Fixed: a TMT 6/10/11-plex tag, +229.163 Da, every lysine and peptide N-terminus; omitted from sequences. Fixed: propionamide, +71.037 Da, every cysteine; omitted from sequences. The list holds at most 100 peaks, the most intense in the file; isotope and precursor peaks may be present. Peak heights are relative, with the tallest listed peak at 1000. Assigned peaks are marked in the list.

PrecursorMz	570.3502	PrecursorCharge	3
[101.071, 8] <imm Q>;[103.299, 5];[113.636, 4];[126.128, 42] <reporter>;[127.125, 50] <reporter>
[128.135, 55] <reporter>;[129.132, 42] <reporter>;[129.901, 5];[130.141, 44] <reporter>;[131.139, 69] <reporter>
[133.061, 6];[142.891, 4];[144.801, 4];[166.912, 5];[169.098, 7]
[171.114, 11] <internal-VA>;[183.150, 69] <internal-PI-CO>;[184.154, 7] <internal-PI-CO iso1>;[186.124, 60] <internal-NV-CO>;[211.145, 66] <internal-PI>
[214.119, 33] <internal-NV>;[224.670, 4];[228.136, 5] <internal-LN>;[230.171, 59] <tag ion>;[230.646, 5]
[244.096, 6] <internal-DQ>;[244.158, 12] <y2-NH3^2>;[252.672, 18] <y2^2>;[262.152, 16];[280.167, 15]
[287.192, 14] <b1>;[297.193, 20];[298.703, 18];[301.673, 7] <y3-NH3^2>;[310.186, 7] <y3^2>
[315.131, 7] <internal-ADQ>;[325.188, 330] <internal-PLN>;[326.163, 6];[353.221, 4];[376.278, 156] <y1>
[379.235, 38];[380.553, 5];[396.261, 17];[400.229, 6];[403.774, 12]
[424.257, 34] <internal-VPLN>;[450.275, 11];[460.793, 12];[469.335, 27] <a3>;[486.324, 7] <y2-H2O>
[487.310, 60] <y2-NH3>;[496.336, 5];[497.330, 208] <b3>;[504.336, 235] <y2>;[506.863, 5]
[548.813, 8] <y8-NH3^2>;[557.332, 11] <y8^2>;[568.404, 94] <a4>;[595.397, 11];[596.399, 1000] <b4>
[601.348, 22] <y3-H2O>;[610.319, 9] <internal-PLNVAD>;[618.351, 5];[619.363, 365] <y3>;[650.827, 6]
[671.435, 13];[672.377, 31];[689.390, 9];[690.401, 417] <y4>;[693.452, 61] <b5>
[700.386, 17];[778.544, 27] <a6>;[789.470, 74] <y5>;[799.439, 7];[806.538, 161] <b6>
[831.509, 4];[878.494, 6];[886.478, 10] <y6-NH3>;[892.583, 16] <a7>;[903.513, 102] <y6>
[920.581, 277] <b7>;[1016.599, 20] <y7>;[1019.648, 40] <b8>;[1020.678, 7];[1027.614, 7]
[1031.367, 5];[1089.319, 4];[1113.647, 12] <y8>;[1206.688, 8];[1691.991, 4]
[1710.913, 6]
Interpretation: GPIVPLNVADQK, secure, 99%
Formula: C72[13C]8H135N17[15N]2O21 | Calculated monoisotopic mass: 1708.0289 Da | Mass error: -0.1 ppm | Backbone bonds with an ion: 10 of 11 | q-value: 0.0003 | Protein match: Solute carrier family 12 member 2 (Slc12a2, P55012) | Protein positions: 989-1000

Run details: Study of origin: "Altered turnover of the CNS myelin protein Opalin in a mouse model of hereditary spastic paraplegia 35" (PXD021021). Sample organism: Mus musculus. The sample: material: brain myelin; mixed conditions: wild type and FA2H knockout at 6, 13 and 17 months. Protein digestion was performed with trypsin. Spectra were acquired on LTQ Orbitrap Velos. These are deconvoluted peaks, so an ion of higher charge, the precursor included, can appear at its 1+ m/z.